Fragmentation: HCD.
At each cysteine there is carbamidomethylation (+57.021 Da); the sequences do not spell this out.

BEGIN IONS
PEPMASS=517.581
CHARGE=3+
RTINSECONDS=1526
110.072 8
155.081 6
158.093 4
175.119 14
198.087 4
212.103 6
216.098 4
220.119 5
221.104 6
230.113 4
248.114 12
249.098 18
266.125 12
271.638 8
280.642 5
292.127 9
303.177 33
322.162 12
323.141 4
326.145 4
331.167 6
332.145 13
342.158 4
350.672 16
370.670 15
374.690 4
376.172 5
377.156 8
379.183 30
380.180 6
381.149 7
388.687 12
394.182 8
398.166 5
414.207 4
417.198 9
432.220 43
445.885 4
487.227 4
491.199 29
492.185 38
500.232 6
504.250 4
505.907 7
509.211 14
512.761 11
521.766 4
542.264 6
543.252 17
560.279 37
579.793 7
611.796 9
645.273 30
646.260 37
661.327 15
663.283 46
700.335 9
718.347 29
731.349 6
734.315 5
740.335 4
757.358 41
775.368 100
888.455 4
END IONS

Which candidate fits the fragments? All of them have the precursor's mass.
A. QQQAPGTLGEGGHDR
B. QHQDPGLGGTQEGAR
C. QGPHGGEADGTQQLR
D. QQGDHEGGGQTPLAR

It's B: QHQDPGLGGTQEGAR.

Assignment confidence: firm, 99%
Labelled peaks: {"immonium H": 110.072, "int PG": 155.081, "y1-NH3": 158.093, "y1": 175.119, "int GGT-H2O": 198.087, "int TQ-H2O": 212.103, "int GGT": 216.098, "int TQ": 230.113, "b2-H2O": 248.114, "b2-NH3": 249.098, "b2": 266.125, "y5-H2O²⁺": 271.638, "y5²⁺": 280.642, "y3": 303.177, "y6-H2O²⁺": 322.162, "b6-H2O²⁺": 323.141, "y6²⁺": 331.167, "b6²⁺": 332.145, "y7-H2O²⁺": 350.672, "b3-H2O": 376.172, "b3-NH3": 377.156, "y8-H2O²⁺": 379.183, "int HQD": 381.149, "b7²⁺": 388.687, "b3": 394.182, "int QDPG": 398.166, "y4-H2O": 414.207, "b8²⁺": 417.198, "y4": 432.220, "b10-H2O²⁺": 487.227, "b4-H2O": 491.199, "b4-NH3": 492.185, "b4": 509.211, "y11-H2O²⁺": 512.761, "y11²⁺": 521.766, "y5-H2O": 542.264, "y5-NH3": 543.252, "y5": 560.279, "b6-H2O": 645.273, "b6-NH3": 646.260, "y6": 661.327, "b6": 663.283, "y7-H2O": 700.335, "y7": 718.347, "y8-H2O": 757.358, "y8": 775.368, "y9": 888.455}